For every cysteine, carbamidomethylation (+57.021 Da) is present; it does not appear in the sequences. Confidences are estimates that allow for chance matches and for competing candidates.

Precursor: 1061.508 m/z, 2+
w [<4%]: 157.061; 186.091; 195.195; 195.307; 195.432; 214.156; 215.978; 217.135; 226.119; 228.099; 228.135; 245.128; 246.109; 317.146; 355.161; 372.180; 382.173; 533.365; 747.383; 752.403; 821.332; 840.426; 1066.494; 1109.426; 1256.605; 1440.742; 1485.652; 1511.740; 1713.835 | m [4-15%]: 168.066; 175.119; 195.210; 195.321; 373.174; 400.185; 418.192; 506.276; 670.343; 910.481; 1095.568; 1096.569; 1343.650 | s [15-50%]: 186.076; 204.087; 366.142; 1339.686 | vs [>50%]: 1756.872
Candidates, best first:
1. SSAATPFGQSAFVSMLR plus O-linked sugar of composition HexNAc1Hex1 (+365.132 Da), site not determined (prob. 90%)
Precursor neutral mass: 2121.001 Da
Fragment matches: 157.061 b(2)-H2O, 168.066 oxonium HexNAc-2H2O, 175.119 y(1), 186.076 oxonium HexNAc-H2O, 204.087 oxonium HexNAc, 217.135 int PF-CO, 228.099 b(3)-H2O, 245.128 int PF, 246.109 b(3), 317.146 b(4), 366.142 oxonium HexHexNAc, 400.185 b(5)-H2O, 418.192 b(5), 506.276 y(4), 670.343 y(12)++, 747.383 y(14)-H2O++, 752.403 y(6), 910.481 y(8), 1095.568 y(10), 1096.569 y(10) 13C, 1339.686 y(12), 1440.742 y(13), 1756.872 Y0

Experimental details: Cleaved with trypsin. Fragmentation = HCD.